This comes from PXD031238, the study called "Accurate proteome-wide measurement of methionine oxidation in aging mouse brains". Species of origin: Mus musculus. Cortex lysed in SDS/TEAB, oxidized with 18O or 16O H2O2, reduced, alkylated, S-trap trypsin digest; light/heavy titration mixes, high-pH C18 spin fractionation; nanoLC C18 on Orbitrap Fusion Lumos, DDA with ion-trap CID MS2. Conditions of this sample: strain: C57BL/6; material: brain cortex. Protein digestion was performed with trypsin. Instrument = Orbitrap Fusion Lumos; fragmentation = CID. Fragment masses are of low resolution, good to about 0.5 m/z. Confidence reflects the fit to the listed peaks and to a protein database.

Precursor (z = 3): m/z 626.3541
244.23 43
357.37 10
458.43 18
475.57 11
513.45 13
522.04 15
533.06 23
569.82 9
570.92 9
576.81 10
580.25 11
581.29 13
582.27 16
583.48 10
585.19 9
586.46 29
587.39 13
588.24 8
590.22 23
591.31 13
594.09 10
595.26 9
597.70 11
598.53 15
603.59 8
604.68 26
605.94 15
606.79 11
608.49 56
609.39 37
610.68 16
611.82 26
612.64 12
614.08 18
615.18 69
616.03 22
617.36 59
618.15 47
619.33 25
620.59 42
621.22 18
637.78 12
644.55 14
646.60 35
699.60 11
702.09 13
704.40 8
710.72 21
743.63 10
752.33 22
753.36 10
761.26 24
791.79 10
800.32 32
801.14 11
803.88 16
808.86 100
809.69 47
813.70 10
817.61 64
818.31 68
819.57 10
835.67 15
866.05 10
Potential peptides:
1. SLIHLSLAN(deam)NNLQTLPK [0.45]
2. SLIHLSLANN(deam)NLQTLPK [0.45]
3. SLIHLSLANNN(deam)LQTLPK [0.05]
Organism: Mus musculus
Precursor neutral mass: 1876.040 Da
Matched peaks, assuming the first:
| m/z | ion |
|---|---|
| 244.23 | y2 |
| 357.37 | y3 |
| 458.43 | y4 |
| 586.46 | y5 |
| 699.60 | y6 |
| 813.70 | y7 |
| 614.08 | y11(2+) |
| 835.67 | b8 |
| 533.06 | b10(2+) |
| 590.22 | b11(2+) |
| 646.60 | b12(2+) |
| 710.72 | b13(2+) |
| 761.26 | b14(2+) |
| 817.61 | b15(2+) |
| 866.05 | b16(2+) |
| 620.59 | parent-H2O(3+) |
| 587.39 | y5 iso1 |